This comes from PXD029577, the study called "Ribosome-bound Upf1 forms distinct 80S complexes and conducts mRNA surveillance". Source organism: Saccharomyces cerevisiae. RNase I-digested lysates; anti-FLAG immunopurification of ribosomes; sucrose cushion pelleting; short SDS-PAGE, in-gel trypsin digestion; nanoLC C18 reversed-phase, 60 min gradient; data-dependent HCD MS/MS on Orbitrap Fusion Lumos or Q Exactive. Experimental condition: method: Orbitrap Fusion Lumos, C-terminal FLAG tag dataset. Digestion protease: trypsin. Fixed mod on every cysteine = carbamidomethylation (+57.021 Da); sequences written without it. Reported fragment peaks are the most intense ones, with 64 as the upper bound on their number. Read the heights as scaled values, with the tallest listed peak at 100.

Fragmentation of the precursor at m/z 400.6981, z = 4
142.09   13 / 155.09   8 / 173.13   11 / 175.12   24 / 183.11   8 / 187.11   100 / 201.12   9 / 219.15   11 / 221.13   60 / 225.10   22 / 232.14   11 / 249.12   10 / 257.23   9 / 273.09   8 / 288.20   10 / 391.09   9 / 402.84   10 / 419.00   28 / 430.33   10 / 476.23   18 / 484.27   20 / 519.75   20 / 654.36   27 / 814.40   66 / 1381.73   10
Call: DVTFVSHCGIAHTR
How sure: probable
PTMs: only the fixed ones; Monoisotopic mass: 1598.7624 Da; Mass error: +0.6 ppm; Explained intensity: 74%; Cleavages seen: 6 of 13; Precursor neutral mass: 1598.763 Da; Order not shown by the fragments: D1-V5, G9-I10, A11-T13
Annotated peaks: a2+ at 187.11, y7+ at 814.40, internal TF-CO at 221.13, y6+ at 654.36, y1+ at 175.12, internal SH at 225.10, y9++ at 519.75, y4+ at 484.27, y8++ at 476.23, internal VT-CO at 173.13, internal TF at 249.12, internal VT at 201.12, internal VT-H2O at 183.11